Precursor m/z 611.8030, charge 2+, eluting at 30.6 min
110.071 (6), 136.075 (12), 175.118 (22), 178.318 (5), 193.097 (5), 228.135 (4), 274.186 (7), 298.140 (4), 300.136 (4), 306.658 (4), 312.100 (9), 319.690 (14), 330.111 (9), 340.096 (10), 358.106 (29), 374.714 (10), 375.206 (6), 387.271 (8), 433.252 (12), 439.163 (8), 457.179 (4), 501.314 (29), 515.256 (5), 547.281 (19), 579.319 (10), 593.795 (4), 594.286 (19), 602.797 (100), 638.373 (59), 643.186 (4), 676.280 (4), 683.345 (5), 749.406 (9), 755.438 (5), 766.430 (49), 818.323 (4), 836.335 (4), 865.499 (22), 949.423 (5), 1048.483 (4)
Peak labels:
- precursor-H2O++, 602.797
- y5, 638.373
- y6, 766.430
- b2, 358.106
- y4, 501.314
- y1, 175.118
- y7, 865.499
- y8++, 547.281
- y5++, 319.690
- y7++, 433.252
- b2-H2O, 340.096
- a2, 330.111
- y6-NH3, 749.406
- b3-H2O, 439.163
- y3, 387.271
- y2, 274.186
- Imm-H, 110.071
- y6-NH3++, 375.206
- b7, 949.423
- b6-H2O, 818.323
- b6, 836.335
- b3, 457.179
- int. VQ, 228.135
- b8, 1048.483
Proposed peptide: EC[+125.0477]VQHNLVR
Match confidence: very strong
Formula: C51H83N17O16S
Calculated mass: 1221.5924 Da
Matched intensity: 81%
Bond coverage: 8 of 8
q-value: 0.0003
Residues the ladder does not order: none

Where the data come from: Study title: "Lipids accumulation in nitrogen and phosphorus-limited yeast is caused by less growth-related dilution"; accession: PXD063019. The study's record names Yarrowia lipolytica and Rhodotorula toruloides. Recorded for this sample: strain: IFO0880; material: cells; method: label-free data-dependent acquisition, Orbitrap Fusion Lumos. Protein cleavage by trypsin. The experiment used HCD for fragmentation.